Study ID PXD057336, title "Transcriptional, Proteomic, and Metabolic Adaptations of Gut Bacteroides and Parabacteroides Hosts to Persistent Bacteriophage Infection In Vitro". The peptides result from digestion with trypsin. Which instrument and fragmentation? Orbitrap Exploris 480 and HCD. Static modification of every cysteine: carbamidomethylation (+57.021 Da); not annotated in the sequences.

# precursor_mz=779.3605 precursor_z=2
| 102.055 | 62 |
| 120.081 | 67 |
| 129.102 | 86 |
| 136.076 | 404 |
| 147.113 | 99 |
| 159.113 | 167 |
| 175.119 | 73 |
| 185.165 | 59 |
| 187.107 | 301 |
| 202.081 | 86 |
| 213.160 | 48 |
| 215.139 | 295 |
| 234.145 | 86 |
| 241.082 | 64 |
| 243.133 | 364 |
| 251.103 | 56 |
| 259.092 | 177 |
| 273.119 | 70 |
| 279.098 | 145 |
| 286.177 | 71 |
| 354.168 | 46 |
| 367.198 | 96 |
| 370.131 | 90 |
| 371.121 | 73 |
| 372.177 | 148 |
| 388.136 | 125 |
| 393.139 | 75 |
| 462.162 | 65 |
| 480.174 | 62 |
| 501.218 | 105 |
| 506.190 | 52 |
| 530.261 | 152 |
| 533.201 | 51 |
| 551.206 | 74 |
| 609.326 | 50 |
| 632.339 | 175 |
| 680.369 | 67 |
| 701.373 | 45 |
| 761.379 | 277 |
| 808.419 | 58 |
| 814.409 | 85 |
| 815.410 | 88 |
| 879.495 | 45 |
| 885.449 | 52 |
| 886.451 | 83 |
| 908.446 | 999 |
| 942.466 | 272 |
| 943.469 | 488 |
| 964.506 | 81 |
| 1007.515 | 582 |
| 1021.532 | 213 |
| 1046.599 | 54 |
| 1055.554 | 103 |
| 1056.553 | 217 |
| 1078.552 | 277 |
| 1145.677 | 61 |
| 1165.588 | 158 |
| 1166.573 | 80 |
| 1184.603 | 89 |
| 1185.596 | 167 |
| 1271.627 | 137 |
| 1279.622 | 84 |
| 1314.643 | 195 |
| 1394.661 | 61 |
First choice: YDNSAVFETNLER
Certainty: firm, 99%
Modified residues: none
Error: -2.7 ppm
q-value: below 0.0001
Measured neutral mass: 1556.706 Da
Labelled peaks:
* 102.055 = imm E
* 120.081 = imm F
* 136.076 = imm Y
* 175.119 = y1+
* 251.103 = a2+
* 273.119 = NSA internal
* 279.098 = b2+
* 393.139 = b3+
* 462.162 = b4-H2O+
* 480.174 = b4+
* 533.201 = b5-H2O+
* 551.206 = b5+
* 632.339 = y5+
* 761.379 = y6+
* 908.446 = y7+
* 1007.515 = y8+
* 1078.552 = y9+
* 1165.588 = y10+
* 1279.622 = y11+
* 1394.661 = y12+
Likely interfering peptide: IEEELGANAVYGYK (2+), giving y1+ 147.113, b2+ 243.133, y3+ 367.198, b3+ 372.177, b4+ 501.218, y4+ 530.261, y7+ 814.409, y8+ 885.449, y9+ 942.466, y10+ 1055.554